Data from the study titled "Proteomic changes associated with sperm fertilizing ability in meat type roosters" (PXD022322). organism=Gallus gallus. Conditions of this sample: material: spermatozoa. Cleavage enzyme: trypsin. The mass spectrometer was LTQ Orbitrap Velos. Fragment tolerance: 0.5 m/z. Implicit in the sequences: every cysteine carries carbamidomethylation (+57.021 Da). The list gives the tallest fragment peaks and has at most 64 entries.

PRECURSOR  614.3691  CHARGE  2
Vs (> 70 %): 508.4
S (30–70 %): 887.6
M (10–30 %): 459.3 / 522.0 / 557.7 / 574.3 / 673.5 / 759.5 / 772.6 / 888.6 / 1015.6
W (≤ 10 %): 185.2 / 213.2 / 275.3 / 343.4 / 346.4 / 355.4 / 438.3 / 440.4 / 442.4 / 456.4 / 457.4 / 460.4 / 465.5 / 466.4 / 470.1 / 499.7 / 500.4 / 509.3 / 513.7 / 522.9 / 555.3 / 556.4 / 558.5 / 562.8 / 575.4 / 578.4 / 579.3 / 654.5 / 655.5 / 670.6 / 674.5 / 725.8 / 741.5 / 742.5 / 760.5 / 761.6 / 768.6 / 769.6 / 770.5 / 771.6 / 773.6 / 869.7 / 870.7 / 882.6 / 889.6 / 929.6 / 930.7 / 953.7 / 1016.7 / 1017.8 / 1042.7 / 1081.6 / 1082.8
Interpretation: LVKDVVDLAQK [secure, 99%]
Theoretical neutral mass: 1226.7234 Da; Matched intensity: 68%; Cleavages seen: 9 of 10; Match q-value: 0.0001; Protein: Albumin (ALB, P19121); Species: Gallus gallus; Neutral mass: 1226.724 Da
Assignments:
mz,ion
185.2,a_2
275.3,y_2
346.4,y_3
442.4,y_4-NH3
456.4,b_4
457.4,b_4+i
459.3,y_4
460.4,y_4+i
508.4,y_9(2+)
555.3,b_5
574.3,y_5
575.4,y_5+i
654.5,b_6
673.5,y_6
674.5,y_6+i
741.5,a_7
769.6,b_7
770.5,b_7+i
772.6,y_7
773.6,y_7+i
882.6,b_8
887.6,y_8
888.6,y_8+i
953.7,b_9
1015.6,y_9
1016.7,y_9+i
1081.6,b_10
1082.8,b_10+i